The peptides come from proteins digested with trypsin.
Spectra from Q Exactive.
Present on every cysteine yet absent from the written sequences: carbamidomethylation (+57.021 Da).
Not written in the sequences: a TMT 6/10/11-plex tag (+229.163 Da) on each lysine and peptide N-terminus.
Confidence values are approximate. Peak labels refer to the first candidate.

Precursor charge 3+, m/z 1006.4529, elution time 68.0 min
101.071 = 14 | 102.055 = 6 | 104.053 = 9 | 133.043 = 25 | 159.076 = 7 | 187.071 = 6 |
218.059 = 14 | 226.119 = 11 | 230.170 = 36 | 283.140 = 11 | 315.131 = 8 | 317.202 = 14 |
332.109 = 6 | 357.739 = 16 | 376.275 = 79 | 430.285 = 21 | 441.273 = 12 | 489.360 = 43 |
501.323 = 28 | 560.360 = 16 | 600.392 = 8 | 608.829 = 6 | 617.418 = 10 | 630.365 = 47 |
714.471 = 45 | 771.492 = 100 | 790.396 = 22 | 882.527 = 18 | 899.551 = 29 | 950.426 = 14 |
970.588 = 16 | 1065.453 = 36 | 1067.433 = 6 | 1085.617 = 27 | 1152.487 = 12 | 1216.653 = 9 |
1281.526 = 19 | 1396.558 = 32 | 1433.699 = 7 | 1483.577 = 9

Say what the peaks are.
376.275 y1, 489.360 y2, 617.418 y3, 714.471 y4, 357.739 y4^2, 771.492 y5, 899.551 y6, 970.588 y7, 1085.617 y8, 1216.653 y9, 608.829 y9^2, 1433.699 y11, 317.202 b1, 430.285 b2, 501.323 b3, 630.365 b4, 790.396 b5, 950.426 b6, 1065.453 b7, 1152.487 b8, 1281.526 b9, 1396.558 b10, 1483.577 b11, 600.392 y3-17, 882.527 y6-17, 159.076 TG internal, 187.071 N[Deamidated]A internal, 218.059 GC internal, 226.119 PQ internal, 283.140 QGP internal, 315.131 N[Deamidated]AQ internal, 332.109 DSE internal, 101.071 imm Q, 102.055 imm E, 104.053 imm M, 133.043 imm C(cam), 230.170 cleaved tag

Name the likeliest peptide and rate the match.
SLAECCDSEDSTGCMN[Deamidated]AQGPQLK, probability 99%